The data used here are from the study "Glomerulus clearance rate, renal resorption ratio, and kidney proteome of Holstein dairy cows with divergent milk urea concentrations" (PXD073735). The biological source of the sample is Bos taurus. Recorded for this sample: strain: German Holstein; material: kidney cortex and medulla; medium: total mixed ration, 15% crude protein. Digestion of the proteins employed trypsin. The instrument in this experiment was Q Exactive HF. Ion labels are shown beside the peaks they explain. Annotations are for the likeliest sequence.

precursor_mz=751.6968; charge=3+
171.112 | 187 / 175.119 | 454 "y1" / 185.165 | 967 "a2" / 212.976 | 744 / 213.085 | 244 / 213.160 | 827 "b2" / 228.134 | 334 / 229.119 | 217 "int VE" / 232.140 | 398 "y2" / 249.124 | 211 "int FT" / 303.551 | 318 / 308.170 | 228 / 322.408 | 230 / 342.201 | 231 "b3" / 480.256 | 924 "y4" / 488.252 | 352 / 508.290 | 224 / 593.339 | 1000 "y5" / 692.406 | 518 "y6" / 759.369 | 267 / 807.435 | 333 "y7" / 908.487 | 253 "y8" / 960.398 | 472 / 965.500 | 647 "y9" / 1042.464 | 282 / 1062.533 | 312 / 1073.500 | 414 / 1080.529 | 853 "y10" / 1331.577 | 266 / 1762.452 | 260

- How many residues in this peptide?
  The peptide has 21 residues.

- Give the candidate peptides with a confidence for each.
  - IVEMGDENATLDGTDVLFTGR (prob. 99%)

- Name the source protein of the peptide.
  Putative hydrolase DDAH2 (DDAH2, Q3SX44), residues 114 to 134.

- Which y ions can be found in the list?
  y1, y2, y4, y5, y6, y7, y8, y9 and y10.